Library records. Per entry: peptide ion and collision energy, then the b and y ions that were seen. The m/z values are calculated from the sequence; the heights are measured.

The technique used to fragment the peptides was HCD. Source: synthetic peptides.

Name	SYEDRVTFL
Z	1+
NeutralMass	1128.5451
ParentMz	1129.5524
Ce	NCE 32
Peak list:
251.10; 8 (b2)
380.15; 16 (b3)
635.39; 100 (y5)
651.27; 39 (b5)
750.41; 60 (y6)
851.39; 9 (b7)
998.46; 21 (b8)

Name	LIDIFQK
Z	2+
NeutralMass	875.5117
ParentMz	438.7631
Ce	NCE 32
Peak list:
147.11; 14 (y1)
227.18; 21 (b2)
275.17; 30 (y2)
342.20; 20 (b3)
422.24; 50 (y3)
535.32; 23 (y4)
650.35; 100 (y5)
763.43; 26 (y6)

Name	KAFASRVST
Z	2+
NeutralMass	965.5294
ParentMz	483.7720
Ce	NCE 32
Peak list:
120.07; 9 (y1)
200.14; 8 (b2)
207.10; 3 (y2)
331.19; 2 (b6 2+)
347.21; 3 (b3)
424.24; 3 (b8 2+)
549.30; 14 (y5)
620.34; 34 (y6)
767.40; 94 (y7)
838.44; 100 (y8)

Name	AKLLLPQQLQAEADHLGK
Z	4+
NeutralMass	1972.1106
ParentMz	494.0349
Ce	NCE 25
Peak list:
147.11; 3 (y1)
200.14; 11 (b2)
204.13; 8 (y2)
227.64; 2 (y4 2+)
270.20; 2 (b5 2+)
313.22; 6 (b3)
317.22; 6 (y3)
318.73; 5 (b6 2+)
320.67; 4 (y6 2+)
361.19; 5 (y10 3+)
382.76; 8 (b7 2+)
385.20; 4 (y7 2+)
403.88; 2 (y11 3+)
420.71; 17 (y8 2+)
426.31; 38 (b4)
446.78; 8 (b8 2+)
454.28; 7 (y4)
478.92; 100 (y13 3+)
484.74; 18 (y9 2+)
503.33; 2 (b9 2+)
516.61; 22 (y14 3+)
539.39; 73 (b5)
541.29; 41 (y10 2+)
569.30; 7 (y5)
605.31; 29 (y11 2+)
636.44; 9 (b6)
640.34; 20 (y6)
669.34; 7 (y12 2+)
717.87; 38 (y13 2+)
764.50; 11 (b7)
769.38; 15 (y7)
774.41; 3 (y14 2+)
840.42; 31 (y8)
892.56; 10 (b8)
968.48; 6 (y9)
1081.56; 2 (y10)

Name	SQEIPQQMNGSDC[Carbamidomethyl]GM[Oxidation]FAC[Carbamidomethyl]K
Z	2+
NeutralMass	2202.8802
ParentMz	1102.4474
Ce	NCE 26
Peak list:
216.10; 9 (b2)
307.14; 2 (y2)
345.14; 31 (b3)
378.18; 2 (y3)
458.22; 17 (b4)
525.25; 1 (y4)
729.31; 2 (y6)
811.39; 4 (b7)
873.84; 100 (y15 2+)
889.34; 5 (y7)
930.38; 12 (y16 2+)
942.43; 2 (b8)
994.90; 2 (y17 2+)
1004.36; 2 (y8)
1056.48; 1 (b9)
1091.40; 2 (y9)
1148.42; 4 (y10)
1262.46; 5 (y11)
1393.50; 6 (y12)
1521.56; 1 (y13)
1746.67; 9 (y15)

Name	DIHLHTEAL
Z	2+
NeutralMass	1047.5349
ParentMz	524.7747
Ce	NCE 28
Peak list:
132.10; 29 (y1)
203.14; 37 (y2)
229.12; 6 (b2)
308.66; 5 (b5 2+)
332.18; 3 (y3)
359.19; 16 (b6 2+)
366.18; 27 (b3)
410.72; 35 (y7 2+)
423.71; 98 (b7 2+)
433.23; 5 (y4)
459.23; 100 (b8 2+)
467.26; 9 (y8 2+)
479.26; 18 (b4)
570.29; 10 (y5)
616.32; 21 (b5)
683.37; 12 (y6)
717.37; 11 (b6)
820.43; 24 (y7)
846.41; 30 (b7)
917.45; 24 (b8)

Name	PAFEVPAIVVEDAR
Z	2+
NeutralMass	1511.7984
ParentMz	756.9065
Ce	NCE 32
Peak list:
169.10; 15 (b2)
246.16; 11 (y2)
316.17; 11 (b3)
361.18; 2 (y3)
445.21; 38 (b4)
485.27; 2 (y9 2+)
544.28; 11 (b5)
589.29; 2 (y5)
688.36; 3 (y6)
801.45; 2 (y7)
872.48; 4 (y8)
969.54; 100 (y9)
1068.60; 11 (y10)
1197.65; 7 (y11)
1344.72; 7 (y12)
1415.75; 2 (y13)

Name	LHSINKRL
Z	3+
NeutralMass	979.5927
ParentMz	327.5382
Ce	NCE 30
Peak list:
132.10; 4 (y1)
251.15; 66 (b2)
265.67; 13 (y4 2+)
288.20; 32 (y2)
322.22; 8 (y5 2+)
338.18; 28 (b3)
365.73; 25 (y6 2+)
416.30; 51 (y3)
425.26; 47 (b7 2+)
434.26; 70 (y7 2+)
530.34; 100 (y4)
643.42; 36 (y5)
730.46; 77 (y6)

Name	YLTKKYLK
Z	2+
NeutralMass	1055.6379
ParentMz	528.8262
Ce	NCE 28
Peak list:
147.11; 21 (y1)
260.20; 5 (y2)
277.15; 30 (b2)
378.20; 5 (b3)
390.75; 18 (y6 2+)
423.26; 9 (y3)
447.29; 23 (y7 2+)
455.77; 2 (b7 2+)
551.36; 12 (y4)
634.39; 16 (b5)
679.45; 14 (y5)
780.50; 100 (y6)
797.46; 8 (b6)
893.58; 10 (y7)
910.54; 23 (b7)

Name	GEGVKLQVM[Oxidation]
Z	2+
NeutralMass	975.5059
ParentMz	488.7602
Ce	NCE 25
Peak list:
166.05; 100 (y1)
187.07; 46 (b2)
244.09; 13 (b3)
265.12; 41 (y2)
343.16; 10 (b4)
356.70; 3 (b7 2+)
393.18; 3 (y3)
395.73; 4 (y7 2+)
406.24; 1 (b8 2+)
471.26; 6 (b5)
506.26; 5 (y4)
584.34; 4 (b6)
634.36; 25 (y5)
712.40; 19 (b7)
733.43; 4 (y6)
790.45; 43 (y7)
811.47; 31 (b8)

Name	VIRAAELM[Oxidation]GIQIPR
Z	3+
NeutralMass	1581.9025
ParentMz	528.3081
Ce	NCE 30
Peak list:
175.12; 4 (y1)
213.16; 3 (b2)
272.17; 26 (y2)
320.69; 5 (b6 2+)
377.23; 7 (b7 2+)
385.26; 21 (y3)
415.73; 7 (y7 2+)
440.30; 2 (b4)
450.75; 12 (b8 2+)
472.27; 5 (y8 2+)
479.26; 10 (b9 2+)
511.34; 5 (b5)
513.31; 100 (y4)
535.80; 2 (b10 2+)
626.40; 11 (y5)
640.38; 49 (b6)
683.42; 79 (y6)
685.88; 6 (y12 2+)
742.42; 3 (y13 2+)
753.46; 51 (b7)
830.46; 13 (y7)
900.50; 12 (b8)
957.52; 26 (b9)
1070.60; 4 (b10)